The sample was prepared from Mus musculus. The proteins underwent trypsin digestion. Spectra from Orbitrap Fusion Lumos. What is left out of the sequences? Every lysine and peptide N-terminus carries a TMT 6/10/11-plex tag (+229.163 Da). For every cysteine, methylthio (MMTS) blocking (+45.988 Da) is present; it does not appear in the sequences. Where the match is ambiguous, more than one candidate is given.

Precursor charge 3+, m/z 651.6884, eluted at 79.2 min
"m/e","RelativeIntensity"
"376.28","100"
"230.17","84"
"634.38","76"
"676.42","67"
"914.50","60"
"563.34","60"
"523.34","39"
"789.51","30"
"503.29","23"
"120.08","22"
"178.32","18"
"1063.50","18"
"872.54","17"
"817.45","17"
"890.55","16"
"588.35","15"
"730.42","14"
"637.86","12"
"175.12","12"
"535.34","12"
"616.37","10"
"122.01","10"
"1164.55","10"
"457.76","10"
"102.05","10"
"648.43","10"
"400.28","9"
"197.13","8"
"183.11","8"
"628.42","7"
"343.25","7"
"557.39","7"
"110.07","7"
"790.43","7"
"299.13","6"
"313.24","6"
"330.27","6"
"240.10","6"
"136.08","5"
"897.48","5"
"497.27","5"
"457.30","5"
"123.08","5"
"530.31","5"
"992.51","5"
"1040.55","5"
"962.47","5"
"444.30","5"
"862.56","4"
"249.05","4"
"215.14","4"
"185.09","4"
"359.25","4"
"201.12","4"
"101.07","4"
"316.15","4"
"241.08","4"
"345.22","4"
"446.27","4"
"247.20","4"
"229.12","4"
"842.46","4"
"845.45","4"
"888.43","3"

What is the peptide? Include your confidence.
1. LGYILTCPSNLGTGLR - 0.99

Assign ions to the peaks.
immonium Y at 136.08, y1 at 175.12, internal PS at 185.09, internal LT-H2O at 197.13, internal LT at 215.14, intact tag at 230.17, internal PSN at 299.13, b1 at 343.25, y3 at 345.22, b2 at 400.28, y4 at 446.27, y9^2 at 457.76, y5 at 503.29, a3 at 535.34, b3 at 563.34, y6 at 616.37, a4 at 648.43, b4 at 676.42, y7 at 730.42, b5 at 789.51, y8 at 817.45, a6 at 862.56, b6-H2O at 872.54, b6 at 890.55, y9-NH3 at 897.48, y9 at 914.50, y10 at 1063.50, y11 at 1164.55